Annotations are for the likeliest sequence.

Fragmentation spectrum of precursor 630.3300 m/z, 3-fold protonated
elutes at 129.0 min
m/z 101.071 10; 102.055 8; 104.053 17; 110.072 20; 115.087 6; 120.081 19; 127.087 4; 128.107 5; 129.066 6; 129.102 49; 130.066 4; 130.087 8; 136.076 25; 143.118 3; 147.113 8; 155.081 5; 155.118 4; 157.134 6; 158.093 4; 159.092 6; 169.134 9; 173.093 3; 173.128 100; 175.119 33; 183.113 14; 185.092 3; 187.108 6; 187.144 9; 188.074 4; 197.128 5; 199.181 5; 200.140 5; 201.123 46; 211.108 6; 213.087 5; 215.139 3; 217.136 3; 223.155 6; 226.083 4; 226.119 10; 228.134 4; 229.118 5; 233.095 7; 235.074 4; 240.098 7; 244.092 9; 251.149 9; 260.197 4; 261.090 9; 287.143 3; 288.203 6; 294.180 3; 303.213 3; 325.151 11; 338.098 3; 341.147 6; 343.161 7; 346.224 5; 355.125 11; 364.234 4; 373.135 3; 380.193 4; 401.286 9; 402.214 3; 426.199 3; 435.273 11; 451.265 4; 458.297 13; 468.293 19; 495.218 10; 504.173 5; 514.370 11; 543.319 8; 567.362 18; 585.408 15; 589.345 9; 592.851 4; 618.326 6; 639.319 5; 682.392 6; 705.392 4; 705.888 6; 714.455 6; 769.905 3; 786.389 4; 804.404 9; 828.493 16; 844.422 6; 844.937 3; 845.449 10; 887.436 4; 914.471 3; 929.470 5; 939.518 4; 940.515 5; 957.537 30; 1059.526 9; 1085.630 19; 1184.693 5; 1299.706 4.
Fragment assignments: 102.055 [imm. E] | 104.053 [imm. M] | 158.093 [y1-NH3] | 173.128 [a2] | 175.119 [y1] | 183.113 [b2-H2O] | 201.123 [b2] | 288.203 [y2] | 355.125 [internal ENE-H2O] | 373.135 [internal ENE] | 401.286 [y3] | 514.370 [y4] | 543.319 [y9++] | 585.408 [y5] | 592.851 [y10++] | 705.888 [y12-H2O++] | 714.455 [y6] | 828.493 [y7] | 844.937 [y14++] | 939.518 [y8-H2O] | 940.515 [y8-NH3] | 957.537 [y8] | 1085.630 [y9] | 1184.693 [y10]
Best match: SLMEQ[Deamidated]DVKENEALLLR, fair; alternatively SLMEQDVKENEALLLR with an M+1 precursor, speculative
Protein match: Fermitin family homolog 2 (FERMT2, Q96AC1)
Protein positions: 258-273

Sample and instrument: This sample is of Homo sapiens origin. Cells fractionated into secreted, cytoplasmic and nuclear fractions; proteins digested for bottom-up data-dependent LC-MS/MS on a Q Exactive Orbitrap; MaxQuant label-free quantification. Experimental condition: material: primary fibroblasts; treatment: untreated control; extract: cytoplasmic fraction; method: LC-MS/MS data-dependent, Q Exactive, label-free. Proteins were subjected to digestion with trypsin. The method of fragmentation was HCD.